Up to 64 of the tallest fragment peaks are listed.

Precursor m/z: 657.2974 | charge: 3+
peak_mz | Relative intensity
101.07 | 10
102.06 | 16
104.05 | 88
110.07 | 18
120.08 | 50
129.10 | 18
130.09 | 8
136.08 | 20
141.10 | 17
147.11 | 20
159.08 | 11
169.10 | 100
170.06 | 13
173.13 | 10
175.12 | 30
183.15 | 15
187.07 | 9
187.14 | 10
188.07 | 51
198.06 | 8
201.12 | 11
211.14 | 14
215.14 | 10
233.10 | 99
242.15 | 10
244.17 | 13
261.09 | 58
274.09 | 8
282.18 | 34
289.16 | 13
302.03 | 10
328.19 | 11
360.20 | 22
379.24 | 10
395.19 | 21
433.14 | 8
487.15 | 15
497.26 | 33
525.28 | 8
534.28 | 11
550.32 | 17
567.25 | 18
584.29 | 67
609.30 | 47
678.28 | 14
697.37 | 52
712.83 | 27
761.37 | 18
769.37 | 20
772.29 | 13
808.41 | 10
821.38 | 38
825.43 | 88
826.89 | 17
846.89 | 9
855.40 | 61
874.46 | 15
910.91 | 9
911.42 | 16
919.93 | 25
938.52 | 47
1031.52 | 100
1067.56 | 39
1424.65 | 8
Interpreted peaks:
  101.07 immonium Q
  102.06 immonium E
  104.05 immonium M
  110.07 immonium H
  159.08 internal-EG-CO
  173.13 internal-LS-CO
  175.12 y(1)
  187.07 internal-EG
  201.12 internal-LS
  233.10 a(2)
  242.15 internal-IQ
  261.09 b(2)
  289.16 y(2)
  360.20 y(3)
  433.14 b(4)
  487.15 internal-N(-nh3)EME
  497.26 y(4)
  525.28 y(9)-H2O^2
  534.28 y(9)^2
  584.29 y(5)
  697.37 y(6)
  712.83 y(12)^2
  769.37 y(13)^2
  772.29 b(7)
  808.41 y(7)-NH3
  825.43 y(7)
  826.89 y(14)^2
  846.89 y(15)-NH3^2
  855.40 y(15)^2
  910.91 y(16)-H2O^2
  911.42 y(16)-NH3^2
  919.93 y(16)^2
  938.52 y(8)
  1067.56 y(9)
  1424.65 y(12)
Leading candidate: MEGDLN(-nh3)EMEIQLSHANR
Confidence in the match: 0.70
Other possibilities: nothing close
Neutral mass: 1968.870 Da

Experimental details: Origin (species): Homo sapiens. Recorded for this sample: run type: pooled QC; method: Q Exactive HF-X, label-free data-dependent acquisition, unfractionated. Proteolysis: trypsin. How were the ions fragmented? By HCD.